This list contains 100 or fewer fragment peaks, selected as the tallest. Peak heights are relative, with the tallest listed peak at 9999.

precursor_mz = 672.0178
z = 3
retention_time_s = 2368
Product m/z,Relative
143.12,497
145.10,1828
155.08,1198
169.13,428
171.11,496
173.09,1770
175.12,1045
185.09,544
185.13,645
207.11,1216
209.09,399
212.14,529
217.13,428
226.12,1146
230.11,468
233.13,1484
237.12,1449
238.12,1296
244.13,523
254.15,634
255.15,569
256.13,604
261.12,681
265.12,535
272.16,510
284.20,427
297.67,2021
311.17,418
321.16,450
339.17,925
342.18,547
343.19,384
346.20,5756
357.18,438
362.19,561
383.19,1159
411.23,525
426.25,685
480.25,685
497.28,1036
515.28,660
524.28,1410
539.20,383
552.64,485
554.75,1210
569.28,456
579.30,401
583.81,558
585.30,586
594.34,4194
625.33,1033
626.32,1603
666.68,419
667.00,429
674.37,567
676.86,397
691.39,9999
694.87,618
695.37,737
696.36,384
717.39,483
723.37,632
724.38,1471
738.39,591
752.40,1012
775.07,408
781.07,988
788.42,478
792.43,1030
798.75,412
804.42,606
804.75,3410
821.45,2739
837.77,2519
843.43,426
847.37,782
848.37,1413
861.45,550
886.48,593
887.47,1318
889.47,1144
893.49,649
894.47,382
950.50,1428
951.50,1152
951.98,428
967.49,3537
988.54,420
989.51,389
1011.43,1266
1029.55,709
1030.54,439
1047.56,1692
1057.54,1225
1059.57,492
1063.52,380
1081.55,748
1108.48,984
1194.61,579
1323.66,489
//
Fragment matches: 175.12 is y1; 426.25 is y4; 497.28 is y5; 594.34 is y6; 297.67 is y6²⁺; 691.39 is y7; 346.20 is y7²⁺; 792.43 is y8; 893.49 is y9; 950.50 is y10; 1047.56 is y11; 524.28 is y11²⁺; 694.87 is y14²⁺; 244.13 is b2; 626.32 is b6; 723.37 is b7; 362.19 is b7²⁺; 967.49 is b9; 1323.66 is b13; 255.15 is y2-NH3; 1029.55 is y11-H2O; 1030.54 is y11-NH3; 515.28 is y11-H2O²⁺; 226.12 is b2-H2O; 480.25 is b5-NH3; 695.37 is a7; 155.08 is int. PG; 238.12 is int. PGT-H2O; 254.15 is int. PGV; 256.13 is int. PGT; 342.18 is int. PPF; 357.18 is int. PGTT; 383.19 is int. PGVE
Proposed sequence: DKPGVEPPFPGTTPPAGPPR, 99%
Intensity explained: 48%
Cleavages seen: 12 of 19
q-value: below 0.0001
From protein: TIR domain-containing protein (FRAAL4720, Q0RGM6)
Protein's organism: Frankia alni
Measured neutral mass: 2013.032 Da

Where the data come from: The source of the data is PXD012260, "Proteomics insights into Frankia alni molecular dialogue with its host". The sample was prepared from Frankia alni ACN14a. The sample: strain: ACN14a. The digest was prepared with trypsin. Data acquired on Q Exactive.